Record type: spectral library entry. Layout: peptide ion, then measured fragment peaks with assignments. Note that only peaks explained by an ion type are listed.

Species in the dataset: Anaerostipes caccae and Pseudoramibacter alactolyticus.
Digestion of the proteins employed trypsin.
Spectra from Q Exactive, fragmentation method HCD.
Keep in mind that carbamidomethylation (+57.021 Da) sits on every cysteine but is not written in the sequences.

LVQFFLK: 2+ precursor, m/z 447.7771
Mz=72.0814, RelativeIntensity=1826, ann=imm. V
Mz=84.0451, RelativeIntensity=281, ann=imm. Q-17
Mz=84.0813, RelativeIntensity=1160, ann=imm. K-17
Mz=86.0970, RelativeIntensity=9999, ann=imm. L/I
Mz=101.0714, RelativeIntensity=643, ann=imm. Q
Mz=120.0810, RelativeIntensity=3859, ann=imm. F
Mz=129.1023, RelativeIntensity=1263, ann=y1-18
Mz=130.0865, RelativeIntensity=537, ann=y1-17
Mz=147.1128, RelativeIntensity=1302, ann=y1
Mz=185.1650, RelativeIntensity=3693, ann=a2
Mz=213.1598, RelativeIntensity=503, ann=b2
Mz=228.1343, RelativeIntensity=458, ann=internal-VQ
Mz=260.1965, RelativeIntensity=900, ann=y2
Mz=276.1356, RelativeIntensity=512, ann=internal-QF
Mz=295.1436, RelativeIntensity=258, ann=internal-FF
Mz=375.2029, RelativeIntensity=252, ann=internal-VQF
Mz=407.2657, RelativeIntensity=672, ann=y3
Mz=423.2024, RelativeIntensity=610, ann=internal-QFF
Mz=554.3301, RelativeIntensity=454, ann=y4
Mz=665.3658, RelativeIntensity=751, ann=y5-17
Mz=682.3898, RelativeIntensity=1123, ann=y5
ID confidence: secure

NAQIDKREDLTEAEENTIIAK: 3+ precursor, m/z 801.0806
Mz=218.1505, RelativeIntensity=6064, ann=y2
Mz=297.1182, RelativeIntensity=3634, ann=b3-17
Mz=314.1460, RelativeIntensity=7128, ann=b3
Mz=331.2348, RelativeIntensity=9895, ann=y3
Mz=642.8402, RelativeIntensity=2831, ann=b11(2+)
Mz=707.3493, RelativeIntensity=4666, ann=b12(2+)
Mz=763.0715, RelativeIntensity=3917, ann=y20(3+)
Mz=795.0828, RelativeIntensity=4337, ann=prec-18(3+)
Mz=795.4027, RelativeIntensity=7337, ann=prec-17(3+)
Mz=807.3997, RelativeIntensity=4879, ann=b14(2+)
Mz=928.9421, RelativeIntensity=3803, ann=b16(2+)
Mz=930.4958, RelativeIntensity=6413, ann=y16(2+)
Mz=970.4571, RelativeIntensity=6718, ann=b17-18(2+)
Mz=979.4683, RelativeIntensity=6875, ann=b17(2+)
Mz=988.0031, RelativeIntensity=3901, ann=y17(2+)
Mz=988.5209, RelativeIntensity=9999, ann=y9
Mz=1044.5472, RelativeIntensity=4361, ann=y18(2+)
Mz=1045.0419, RelativeIntensity=6915, ann=y18(2+) iso1
Mz=1218.6140, RelativeIntensity=4365, ann=y11
ID confidence: secure

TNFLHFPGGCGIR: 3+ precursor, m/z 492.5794
Mz=110.0715, RelativeIntensity=5185, ann=imm. H
Mz=120.0809, RelativeIntensity=4145, ann=imm. F
Mz=133.0429, RelativeIntensity=521, ann=imm. C(cam)
Mz=143.1179, RelativeIntensity=774, ann=internal-GI-28
Mz=158.0925, RelativeIntensity=385, ann=y1-17
Mz=171.1127, RelativeIntensity=651, ann=internal-GI
Mz=175.1193, RelativeIntensity=1396, ann=y1
Mz=188.1024, RelativeIntensity=331, ann=a2
Mz=199.0706, RelativeIntensity=458, ann=b2-17
Mz=216.0977, RelativeIntensity=1811, ann=b2
Mz=223.1561, RelativeIntensity=413, ann=internal-LH-28
Mz=234.1240, RelativeIntensity=798, ann=internal-NF-28
Mz=251.1502, RelativeIntensity=1300, ann=internal-LH
Mz=257.1393, RelativeIntensity=1161, ann=internal-HF-28
Mz=262.1170, RelativeIntensity=404, ann=internal-NF
Mz=285.1346, RelativeIntensity=1432, ann=internal-HF
Mz=288.2016, RelativeIntensity=344, ann=y2
Mz=345.2239, RelativeIntensity=1277, ann=y3
Mz=358.6794, RelativeIntensity=1206, ann=y7(2+)
Mz=363.1646, RelativeIntensity=450, ann=b3
Mz=398.2184, RelativeIntensity=2746, ann=internal-FLH
Mz=500.7437, RelativeIntensity=1114, ann=y9(2+)
Mz=505.2525, RelativeIntensity=699, ann=y4
Mz=512.2601, RelativeIntensity=412, ann=internal-NFLH
Mz=562.2760, RelativeIntensity=1277, ann=y5
Mz=596.2817, RelativeIntensity=553, ann=b5-17
Mz=613.3060, RelativeIntensity=396, ann=b5
Mz=619.2982, RelativeIntensity=2705, ann=y6
Mz=699.3232, RelativeIntensity=400, ann=y7-17
Mz=716.3503, RelativeIntensity=9999, ann=y7
Mz=743.3429, RelativeIntensity=491, ann=b6-17
Mz=760.3685, RelativeIntensity=319, ann=b6
Mz=863.4169, RelativeIntensity=2863, ann=y8
Mz=1000.4636, RelativeIntensity=721, ann=y9
ID confidence: secure